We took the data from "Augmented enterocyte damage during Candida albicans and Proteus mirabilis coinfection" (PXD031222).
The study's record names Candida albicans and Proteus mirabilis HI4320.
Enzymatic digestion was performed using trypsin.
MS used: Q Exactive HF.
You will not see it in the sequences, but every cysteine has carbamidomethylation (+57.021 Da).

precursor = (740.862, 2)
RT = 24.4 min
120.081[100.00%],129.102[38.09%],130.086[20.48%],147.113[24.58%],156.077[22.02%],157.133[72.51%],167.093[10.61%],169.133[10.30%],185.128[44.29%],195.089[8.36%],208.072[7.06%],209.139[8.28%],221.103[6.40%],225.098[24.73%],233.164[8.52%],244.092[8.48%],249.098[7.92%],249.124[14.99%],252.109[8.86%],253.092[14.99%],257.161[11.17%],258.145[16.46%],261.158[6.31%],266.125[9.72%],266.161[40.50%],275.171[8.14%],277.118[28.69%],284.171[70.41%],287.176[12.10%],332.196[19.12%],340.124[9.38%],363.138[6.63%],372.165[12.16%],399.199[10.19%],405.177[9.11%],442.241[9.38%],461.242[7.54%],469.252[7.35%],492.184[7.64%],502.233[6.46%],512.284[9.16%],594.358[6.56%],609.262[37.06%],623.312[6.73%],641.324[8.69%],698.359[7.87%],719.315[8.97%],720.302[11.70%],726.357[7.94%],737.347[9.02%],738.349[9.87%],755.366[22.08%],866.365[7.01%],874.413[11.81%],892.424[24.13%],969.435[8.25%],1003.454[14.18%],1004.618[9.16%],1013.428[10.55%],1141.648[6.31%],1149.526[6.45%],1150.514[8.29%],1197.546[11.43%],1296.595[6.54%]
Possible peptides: {"ALFEQHNELDHK": "99%"}
Modifications: none
Matched intensity: 71%
From protein: DUF465 domain-containing protein (PMI0991, B4EVL5)
Measured neutral mass: 1479.709 Da
Order not fixed by the main ion series: A1-L2
Peak annotations: 120.081 is imm. F | 157.133 is a2 | 284.171 is y2 | 185.128 is b2 | 266.161 is y2-H2O | 129.102 is y1-H2O | 277.118 is int. FE | 225.098 is int. DH-CO | 147.113 is y1 | 892.424 is y7 | 755.366 is y6 | 130.086 is y1-NH3 | 332.196 is b3 | 249.124 is int. FE-CO | 253.092 is int. DH | 1003.454 is y8-NH3 | 874.413 is y7-H2O | 1197.546 is b10 | 399.199 is y3 | 266.125 is int. QH | 512.284 is y4 | 405.177 is int. FEQ | 252.109 is int. HN | 641.324 is y5 | 233.164 is int. LF-CO | 244.092 is int. NE | 969.435 is b8 | 726.357 is b6 | 698.359 is a6 | 461.242 is b4 | 623.312 is y5-H2O | 1296.595 is y10 | 502.233 is y8-NH3^2 | 1149.526 is y9 | 261.158 is int. LF